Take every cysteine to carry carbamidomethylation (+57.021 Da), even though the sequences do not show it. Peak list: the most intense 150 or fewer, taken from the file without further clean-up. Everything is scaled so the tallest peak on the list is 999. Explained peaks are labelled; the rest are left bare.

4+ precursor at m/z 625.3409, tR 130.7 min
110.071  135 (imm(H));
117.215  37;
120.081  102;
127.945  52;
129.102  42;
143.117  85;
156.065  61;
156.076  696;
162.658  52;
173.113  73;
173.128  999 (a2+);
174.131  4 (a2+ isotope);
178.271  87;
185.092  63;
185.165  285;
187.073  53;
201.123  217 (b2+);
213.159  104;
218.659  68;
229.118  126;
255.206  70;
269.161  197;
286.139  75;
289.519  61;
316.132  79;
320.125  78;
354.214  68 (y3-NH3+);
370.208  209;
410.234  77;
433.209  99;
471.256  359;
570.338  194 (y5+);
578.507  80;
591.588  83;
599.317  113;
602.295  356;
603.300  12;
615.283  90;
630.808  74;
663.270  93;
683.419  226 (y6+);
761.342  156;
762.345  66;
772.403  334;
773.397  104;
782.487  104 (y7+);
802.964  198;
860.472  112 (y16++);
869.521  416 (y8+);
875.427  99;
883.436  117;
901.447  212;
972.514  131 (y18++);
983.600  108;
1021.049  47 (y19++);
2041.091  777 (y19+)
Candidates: {"TVGSLPSHDGLVSMLLSVLQAPVR + a sodium ion in place of a proton (+21.982 Da) (site open)": "40%"}
Measured neutral mass: 2497.334 Da

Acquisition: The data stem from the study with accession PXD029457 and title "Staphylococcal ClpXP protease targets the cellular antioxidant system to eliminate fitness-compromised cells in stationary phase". organism=Staphylococcus aureus. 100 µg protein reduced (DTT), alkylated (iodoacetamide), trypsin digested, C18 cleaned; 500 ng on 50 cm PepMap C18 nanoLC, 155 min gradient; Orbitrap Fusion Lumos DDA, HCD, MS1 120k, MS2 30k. For digestion, trypsin was used. What were the spectra measured on? Orbitrap Fusion Lumos.